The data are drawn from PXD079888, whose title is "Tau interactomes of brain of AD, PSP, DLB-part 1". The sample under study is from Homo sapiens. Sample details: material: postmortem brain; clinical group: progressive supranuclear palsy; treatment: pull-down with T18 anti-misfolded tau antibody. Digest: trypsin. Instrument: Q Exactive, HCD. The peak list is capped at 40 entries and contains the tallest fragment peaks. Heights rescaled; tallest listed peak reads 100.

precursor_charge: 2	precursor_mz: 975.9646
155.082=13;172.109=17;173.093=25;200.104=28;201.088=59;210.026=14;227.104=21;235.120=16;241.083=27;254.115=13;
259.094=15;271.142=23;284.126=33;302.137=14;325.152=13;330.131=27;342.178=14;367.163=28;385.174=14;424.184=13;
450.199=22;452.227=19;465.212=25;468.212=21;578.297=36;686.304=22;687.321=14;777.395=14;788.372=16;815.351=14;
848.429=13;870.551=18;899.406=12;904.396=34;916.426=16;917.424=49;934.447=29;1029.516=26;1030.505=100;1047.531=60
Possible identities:
  QAAAQPHTEIPEGTTAEEA, 0.90
Modified residues: none
Monoisotopic mass: 1949.8967 Da
Intensity explained: 81%
Backbone bonds with an ion: 5 of 18
Protein match: Microtubule-associated protein tau (MAPT, P10636)
Cleavage: one end was not made by the enzyme
Order taken from the database: Q1-A2, Q5-E9, P11-A19
Marked peaks: y9 (904.396), b2 +QA (200.104), b3 +A (271.142), b4 +A (342.178), b9 (934.447), b10 +I (1047.531), y2-H2O (201.088), y3-H2O (330.131), b3-NH3 (254.115), b4-NH3 (325.152), b5-H2O (452.227), b7-NH3 (687.321), b8-NH3 (788.372), b9-H2O (916.426), b9-NH3 (917.424), b10-H2O (1029.516), b10-NH3 (1030.505), a2 (172.109), internal TA-H2O (155.082), internal TA (173.093), internal PE (227.104), internal PH (235.120), internal EE-H2O (241.083), internal EE (259.094), internal PEG (284.126), internal TAE (302.137), internal PEGT (385.174), internal PHTE (465.212), internal PHTEI (578.297)